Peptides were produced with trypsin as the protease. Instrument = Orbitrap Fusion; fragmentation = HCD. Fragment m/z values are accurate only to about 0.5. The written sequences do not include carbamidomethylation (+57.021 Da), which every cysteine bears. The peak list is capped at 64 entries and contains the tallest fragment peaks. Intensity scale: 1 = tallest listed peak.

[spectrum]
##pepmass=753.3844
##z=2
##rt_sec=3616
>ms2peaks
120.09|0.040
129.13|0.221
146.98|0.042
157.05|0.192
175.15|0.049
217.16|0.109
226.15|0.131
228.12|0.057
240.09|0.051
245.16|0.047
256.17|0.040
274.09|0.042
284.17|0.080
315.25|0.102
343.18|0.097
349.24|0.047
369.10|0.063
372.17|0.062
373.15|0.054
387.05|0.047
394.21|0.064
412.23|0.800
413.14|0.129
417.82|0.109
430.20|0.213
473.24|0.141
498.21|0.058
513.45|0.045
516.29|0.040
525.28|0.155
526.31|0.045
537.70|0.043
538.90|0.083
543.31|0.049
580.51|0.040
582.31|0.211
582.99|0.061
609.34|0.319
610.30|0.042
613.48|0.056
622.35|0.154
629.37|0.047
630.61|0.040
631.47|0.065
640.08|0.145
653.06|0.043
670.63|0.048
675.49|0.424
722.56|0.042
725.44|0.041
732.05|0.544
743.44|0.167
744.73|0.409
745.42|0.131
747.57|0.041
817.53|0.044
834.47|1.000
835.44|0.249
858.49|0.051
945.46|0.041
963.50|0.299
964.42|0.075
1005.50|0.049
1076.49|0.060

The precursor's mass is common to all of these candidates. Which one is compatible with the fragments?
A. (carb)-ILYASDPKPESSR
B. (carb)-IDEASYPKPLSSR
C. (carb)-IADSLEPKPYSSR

C
Matched b and y ions stand at 6 for A, 6 for B and 19 for C.

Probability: 85%
Peak identities: 129.13 (a1), 157.05 (b1), 175.15 (y1), 228.12 (b2), 245.16 (y2-17), 315.25 (a3), 343.18 (b3), 349.24 (y3), 412.23 (b4-18), 413.14 (b4-18 iso1), 417.82 (y7^2), 430.20 (b4), 473.24 (y8-18^2), 525.28 (b5-18), 538.90 (y9^2), 543.31 (b5), 582.31 (y10^2), 609.34 (y5), 610.30 (y5 iso1), 640.08 (y11^2), 675.49 (y12^2), 744.73 (precursor-18^2), 817.53 (y7-17), 834.47 (y7), 835.44 (y7 iso1), 945.46 (y8-18), 963.50 (y8), 964.42 (y8 iso1), 1076.49 (y9)